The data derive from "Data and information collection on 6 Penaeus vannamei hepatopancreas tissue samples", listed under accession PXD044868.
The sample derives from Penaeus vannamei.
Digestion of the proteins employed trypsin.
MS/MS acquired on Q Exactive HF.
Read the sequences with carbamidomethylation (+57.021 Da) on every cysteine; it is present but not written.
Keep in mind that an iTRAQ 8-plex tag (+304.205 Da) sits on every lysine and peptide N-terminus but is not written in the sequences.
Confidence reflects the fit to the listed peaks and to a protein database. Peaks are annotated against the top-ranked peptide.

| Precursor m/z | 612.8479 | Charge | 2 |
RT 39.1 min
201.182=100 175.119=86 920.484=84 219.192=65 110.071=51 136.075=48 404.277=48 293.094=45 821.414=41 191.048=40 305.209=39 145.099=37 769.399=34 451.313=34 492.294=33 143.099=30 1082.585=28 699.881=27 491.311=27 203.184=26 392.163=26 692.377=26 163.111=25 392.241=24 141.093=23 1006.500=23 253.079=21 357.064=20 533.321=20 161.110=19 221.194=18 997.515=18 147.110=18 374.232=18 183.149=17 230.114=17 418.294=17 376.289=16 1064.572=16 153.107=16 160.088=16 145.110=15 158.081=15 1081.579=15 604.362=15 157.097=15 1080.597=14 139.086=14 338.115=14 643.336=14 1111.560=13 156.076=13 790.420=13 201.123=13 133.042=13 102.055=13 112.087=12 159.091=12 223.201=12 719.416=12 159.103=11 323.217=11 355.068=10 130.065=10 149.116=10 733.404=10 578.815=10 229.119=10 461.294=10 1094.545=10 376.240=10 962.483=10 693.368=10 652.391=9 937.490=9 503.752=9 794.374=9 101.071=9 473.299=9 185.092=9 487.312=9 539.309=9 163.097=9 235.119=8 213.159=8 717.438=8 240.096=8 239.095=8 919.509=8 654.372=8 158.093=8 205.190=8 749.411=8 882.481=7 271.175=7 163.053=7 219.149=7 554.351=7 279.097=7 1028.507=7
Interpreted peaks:
| m/z | ion |
|---|---|
| 175.119 | y_1 +R |
| 492.294 | y_4 +GFL |
| 692.377 | y_6 +AE |
| 821.414 | y_7 +E |
| 404.277 | b_1 +V |
| 533.321 | b_2 +E |
| 604.362 | b_3 +A |
| 733.404 | b_4 +E |
| 790.420 | b_5 +G |
| 937.490 | b_6 +F |
| 158.093 | y_1-NH3 |
| 271.175 | y_2-NH3 |
| 376.289 | a_1 |
| 102.055 | immonium E |
| 112.087 | immonium R-NH3 |
Potential peptides:
1. VEAEGFLR	99%
Modifications: only the fixed ones; Chemical formula: C48[13C]7H89N14[15N]O16; Error: -0.4 ppm; Explained intensity: 18%; Backbone bonds with an ion: 7 of 7; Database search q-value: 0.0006; Observed mass: 1223.681 Da